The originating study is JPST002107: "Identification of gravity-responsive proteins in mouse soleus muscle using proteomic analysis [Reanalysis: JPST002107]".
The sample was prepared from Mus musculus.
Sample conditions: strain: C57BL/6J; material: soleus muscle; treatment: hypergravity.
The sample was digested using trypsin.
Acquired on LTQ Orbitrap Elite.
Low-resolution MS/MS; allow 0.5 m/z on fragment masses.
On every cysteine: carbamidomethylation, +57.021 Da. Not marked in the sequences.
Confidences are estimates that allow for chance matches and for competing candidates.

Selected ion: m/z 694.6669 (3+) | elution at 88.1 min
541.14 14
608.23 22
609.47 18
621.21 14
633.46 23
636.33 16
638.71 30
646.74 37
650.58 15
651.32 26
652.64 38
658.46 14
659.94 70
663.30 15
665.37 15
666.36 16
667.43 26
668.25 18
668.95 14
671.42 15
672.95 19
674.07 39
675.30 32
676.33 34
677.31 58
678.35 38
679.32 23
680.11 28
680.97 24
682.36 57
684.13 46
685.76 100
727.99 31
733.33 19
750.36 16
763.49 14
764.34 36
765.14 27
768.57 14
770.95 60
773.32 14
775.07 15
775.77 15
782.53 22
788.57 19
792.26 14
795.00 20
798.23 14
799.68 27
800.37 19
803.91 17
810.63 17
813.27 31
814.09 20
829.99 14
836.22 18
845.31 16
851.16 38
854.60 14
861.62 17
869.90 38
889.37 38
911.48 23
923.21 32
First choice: none found
Precursor neutral mass: 2080.979 Da